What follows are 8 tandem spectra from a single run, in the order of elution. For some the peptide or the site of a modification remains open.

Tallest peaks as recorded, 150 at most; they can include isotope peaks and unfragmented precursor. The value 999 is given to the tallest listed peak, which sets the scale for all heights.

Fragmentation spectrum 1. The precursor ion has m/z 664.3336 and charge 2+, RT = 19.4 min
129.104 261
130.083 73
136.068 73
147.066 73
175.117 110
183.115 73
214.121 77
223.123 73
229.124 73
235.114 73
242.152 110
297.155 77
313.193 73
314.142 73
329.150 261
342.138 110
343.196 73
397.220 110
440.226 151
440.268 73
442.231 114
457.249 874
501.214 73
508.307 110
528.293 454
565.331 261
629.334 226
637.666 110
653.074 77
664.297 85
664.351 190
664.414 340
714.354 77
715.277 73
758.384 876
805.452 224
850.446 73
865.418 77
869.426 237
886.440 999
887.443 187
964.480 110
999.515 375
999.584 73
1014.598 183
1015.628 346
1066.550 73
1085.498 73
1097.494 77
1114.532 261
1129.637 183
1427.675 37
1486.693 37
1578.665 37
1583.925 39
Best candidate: GGVDLQETAPQGR (prob. 99%)
Chemical formula: C54H90N18O21
Monoisotopic mass: 1326.6528 Da
Precursor error: -0.1 ppm
Observed mass: 1326.653 Da
Residues the ladder does not order: G1-V3, P10-G12
Peak assignments: [(886.440, "y8"), (758.384, "y7"), (457.249, "y4"), (528.293, "y5"), (999.515, "y9"), (329.150, "b4"), (1114.532, "y10"), (869.426, "y8-17"), (629.334, "y6"), (887.443, "y8 iso1"), (440.226, "y4-17"), (442.231, "b5"), (175.117, "y1"), (242.152, "int LQ"), (214.121, "b3"), (297.155, "int APQ")]

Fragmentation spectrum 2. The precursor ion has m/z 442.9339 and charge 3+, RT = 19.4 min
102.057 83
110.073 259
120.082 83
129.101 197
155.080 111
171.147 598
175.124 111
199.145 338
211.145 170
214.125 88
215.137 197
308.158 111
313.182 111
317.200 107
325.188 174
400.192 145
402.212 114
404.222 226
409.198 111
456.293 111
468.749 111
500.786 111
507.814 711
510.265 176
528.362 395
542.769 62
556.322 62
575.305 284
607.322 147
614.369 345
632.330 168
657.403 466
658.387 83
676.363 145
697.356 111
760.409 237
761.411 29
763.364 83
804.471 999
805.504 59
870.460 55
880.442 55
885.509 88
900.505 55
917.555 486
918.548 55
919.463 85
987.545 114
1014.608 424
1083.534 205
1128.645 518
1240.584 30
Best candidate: VVNPLFEKRPK (prob. 99%)
Chemical formula: C62H103N17O15
Monoisotopic mass: 1325.7820 Da
Precursor error: -1.6 ppm
Observed mass: 1325.780 Da
Residues the ladder does not order: K8-K11
Peak assignments: [(804.471, "y6"), (507.814, "y8(2+)"), (171.147, "a2"), (1128.645, "y9"), (917.555, "y7"), (657.403, "y5"), (1014.608, "y8"), (528.362, "y4"), (614.369, "y10(2+)"), (199.145, "b2"), (129.101, "y1-18"), (325.188, "int NPL"), (211.145, "int PL"), (313.182, "b3"), (120.082, "imm F"), (556.322, "y9-17(2+)")]

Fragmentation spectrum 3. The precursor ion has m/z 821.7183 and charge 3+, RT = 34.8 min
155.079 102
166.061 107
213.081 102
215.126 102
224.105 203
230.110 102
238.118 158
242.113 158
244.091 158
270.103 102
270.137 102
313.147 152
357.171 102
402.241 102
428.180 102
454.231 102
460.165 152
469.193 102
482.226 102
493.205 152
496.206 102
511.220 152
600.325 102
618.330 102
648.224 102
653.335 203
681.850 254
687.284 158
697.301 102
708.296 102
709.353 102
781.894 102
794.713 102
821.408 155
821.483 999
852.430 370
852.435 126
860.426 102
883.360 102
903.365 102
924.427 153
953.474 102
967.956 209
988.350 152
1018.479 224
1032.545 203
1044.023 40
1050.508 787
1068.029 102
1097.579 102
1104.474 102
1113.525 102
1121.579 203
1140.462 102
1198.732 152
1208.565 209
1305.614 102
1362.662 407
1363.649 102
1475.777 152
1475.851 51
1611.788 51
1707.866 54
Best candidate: DGPASTSQDEIGPSAPTPHTDLNR (prob. 90%)
Chemical formula: C101H159N31O41
Monoisotopic mass: 2462.1310 Da
Precursor error: +0.9 ppm
Observed mass: 2462.133 Da
Residues the ladder does not order: D1-S5, S7-Q8, D9-E10, P13-S14, A15-P16, P18-H19, T20-D21, L22-R24
Peak assignments: [(1362.662, "y13"), (852.430, "y7"), (681.850, "y13(2+)"), (1018.479, "y19(2+)"), (967.956, "y18(2+)"), (653.335, "y12(2+)"), (1032.545, "y9-18"), (1121.579, "y10"), (242.113, "a3"), (511.220, "b6-18"), (1475.777, "y14"), (402.241, "y3"), (428.180, "b5"), (454.231, "int PSAPT"), (618.330, "y5"), (860.426, "y16(2+)"), (953.474, "y8"), (1140.462, "b12-18")]

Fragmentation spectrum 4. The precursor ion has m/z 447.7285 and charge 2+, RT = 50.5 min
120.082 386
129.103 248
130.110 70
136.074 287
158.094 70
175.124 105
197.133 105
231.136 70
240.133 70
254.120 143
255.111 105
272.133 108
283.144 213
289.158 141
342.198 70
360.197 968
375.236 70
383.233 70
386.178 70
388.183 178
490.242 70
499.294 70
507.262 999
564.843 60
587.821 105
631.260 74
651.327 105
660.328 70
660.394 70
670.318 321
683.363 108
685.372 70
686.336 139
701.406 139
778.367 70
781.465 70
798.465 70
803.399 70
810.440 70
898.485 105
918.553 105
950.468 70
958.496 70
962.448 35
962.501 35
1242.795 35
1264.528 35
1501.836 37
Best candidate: [-17.0265]-QLYFANR (prob. 99%)
Chemical formula: C42H59N11O11
Monoisotopic mass: 893.4396 Da
Precursor error: +3.2 ppm
Observed mass: 893.442 Da
Residues the ladder does not order: Q1-L2, N6-R7
Peak assignments: [(507.262, "y4"), (360.197, "y3"), (120.082, "imm F"), (670.318, "y5"), (136.074, "imm Y"), (388.183, "b3"), (289.158, "y2"), (272.133, "y2-17"), (158.094, "y1-17"), (490.242, "y4-17")]

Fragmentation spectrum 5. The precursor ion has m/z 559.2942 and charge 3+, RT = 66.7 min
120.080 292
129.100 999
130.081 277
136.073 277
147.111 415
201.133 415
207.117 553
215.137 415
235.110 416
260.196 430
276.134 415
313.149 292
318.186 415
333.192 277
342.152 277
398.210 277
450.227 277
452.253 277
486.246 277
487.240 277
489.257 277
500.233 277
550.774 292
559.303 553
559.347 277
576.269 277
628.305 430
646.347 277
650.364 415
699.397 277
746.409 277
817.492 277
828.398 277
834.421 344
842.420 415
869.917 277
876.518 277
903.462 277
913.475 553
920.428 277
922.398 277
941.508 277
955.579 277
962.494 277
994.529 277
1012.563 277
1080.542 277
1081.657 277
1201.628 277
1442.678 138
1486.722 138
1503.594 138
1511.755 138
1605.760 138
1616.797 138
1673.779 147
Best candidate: SFTTQVVAGTNYFIK (prob. 90%)
Chemical formula: C78H118N18O23
Monoisotopic mass: 1674.8617 Da
Precursor error: -0.6 ppm
Observed mass: 1674.861 Da
Residues the ladder does not order: S1-F2, T3-V6, G9-F13
Peak assignments: [(913.475, "y8"), (260.196, "y2"), (235.110, "b2"), (147.111, "y1"), (834.421, "b8"), (120.080, "imm F"), (136.073, "imm Y"), (994.529, "y9-18"), (1012.563, "y9"), (1511.755, "b14-18")]

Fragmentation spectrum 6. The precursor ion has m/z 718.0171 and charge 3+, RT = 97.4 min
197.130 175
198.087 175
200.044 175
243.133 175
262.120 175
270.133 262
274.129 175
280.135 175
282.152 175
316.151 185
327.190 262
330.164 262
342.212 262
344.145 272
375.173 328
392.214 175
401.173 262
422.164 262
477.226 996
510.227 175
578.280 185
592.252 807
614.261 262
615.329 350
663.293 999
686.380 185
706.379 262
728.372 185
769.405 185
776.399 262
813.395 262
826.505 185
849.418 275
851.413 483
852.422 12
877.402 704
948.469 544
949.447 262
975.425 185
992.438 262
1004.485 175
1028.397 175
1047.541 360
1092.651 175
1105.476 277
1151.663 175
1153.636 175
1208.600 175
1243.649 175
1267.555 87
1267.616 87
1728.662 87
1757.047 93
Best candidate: DDLFNTNATIVATLADAC[+57.0215]AR (prob. 90%)
Chemical formula: C90H146N26O33S
Monoisotopic mass: 2151.0266 Da
Precursor error: +1.3 ppm
Observed mass: 2151.029 Da
Residues the ladder does not order: D1-L3, F4-T9, A12-L14, A17-R20
Peak assignments: [(663.293, "y6"), (477.226, "y4"), (592.252, "y5"), (948.469, "y9"), (1047.541, "y10"), (344.145, "b3"), (992.438, "b9"), (316.151, "a3"), (975.425, "b9-17"), (1243.649, "y12-18")]

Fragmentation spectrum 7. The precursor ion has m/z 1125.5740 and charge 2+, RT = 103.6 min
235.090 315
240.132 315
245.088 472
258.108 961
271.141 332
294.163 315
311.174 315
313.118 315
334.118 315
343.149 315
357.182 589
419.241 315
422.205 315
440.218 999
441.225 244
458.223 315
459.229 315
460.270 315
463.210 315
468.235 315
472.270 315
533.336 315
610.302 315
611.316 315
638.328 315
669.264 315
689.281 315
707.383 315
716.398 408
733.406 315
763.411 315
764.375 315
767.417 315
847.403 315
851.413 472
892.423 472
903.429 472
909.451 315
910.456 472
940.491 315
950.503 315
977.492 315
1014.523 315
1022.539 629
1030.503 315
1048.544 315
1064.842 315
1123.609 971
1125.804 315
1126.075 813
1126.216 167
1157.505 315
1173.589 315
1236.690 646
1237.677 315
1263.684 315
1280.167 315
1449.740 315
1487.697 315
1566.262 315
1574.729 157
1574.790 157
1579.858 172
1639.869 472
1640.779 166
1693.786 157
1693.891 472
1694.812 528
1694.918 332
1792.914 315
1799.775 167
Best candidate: [+42.0106]-ASGVTVDENVLTIFNDMKVR (prob. 90%)
Chemical formula: C97H160N26O33S
Monoisotopic mass: 2249.1362 Da
Precursor error: -1.2 ppm
Observed mass: 2249.133 Da
Residues the ladder does not order: A1-G3, D7-V10, F14-R20
Peak assignments: [(440.218, "b5-18"), (1123.609, "y9"), (258.108, "b3"), (1236.690, "y10"), (1022.539, "y8"), (357.182, "b4"), (892.423, "y7-17"), (1693.891, "y14"), (716.398, "y12-18(2+)"), (458.223, "b5"), (909.451, "y7"), (1792.914, "y15"), (441.225, "b5-18 iso1")]

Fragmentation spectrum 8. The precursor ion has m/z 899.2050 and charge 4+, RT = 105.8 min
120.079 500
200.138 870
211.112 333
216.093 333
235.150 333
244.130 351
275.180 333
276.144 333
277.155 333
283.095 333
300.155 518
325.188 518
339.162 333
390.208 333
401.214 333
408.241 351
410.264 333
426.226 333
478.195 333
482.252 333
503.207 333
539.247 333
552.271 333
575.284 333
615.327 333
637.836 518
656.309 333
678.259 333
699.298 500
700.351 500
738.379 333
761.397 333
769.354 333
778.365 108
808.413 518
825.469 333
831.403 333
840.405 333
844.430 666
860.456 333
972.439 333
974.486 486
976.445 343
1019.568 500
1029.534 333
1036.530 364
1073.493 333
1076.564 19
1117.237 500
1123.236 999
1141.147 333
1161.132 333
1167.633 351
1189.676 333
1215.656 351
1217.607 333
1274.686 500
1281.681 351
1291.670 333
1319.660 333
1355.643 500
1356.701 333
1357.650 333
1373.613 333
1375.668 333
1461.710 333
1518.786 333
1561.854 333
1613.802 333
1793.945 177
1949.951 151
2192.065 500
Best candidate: NLPYSVTQEELKEIFDQAVDIRIPMGNSGSSR (prob. 60%); or something else (prob. 40%)
Observed mass: 3592.791 Da
Peak assignments: [(200.138, "a2"), (844.430, "y16(2+)"), (325.188, "b3"), (637.836, "y12(2+)"), (120.079, "imm F"), (2192.065, "y20"), (575.284, "b5"), (1949.951, "y18")]

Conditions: In terms of species, the sample is from Cyprinus carpio. Cleaved with trypsin. Mass spectrometer: TripleTOF 5600.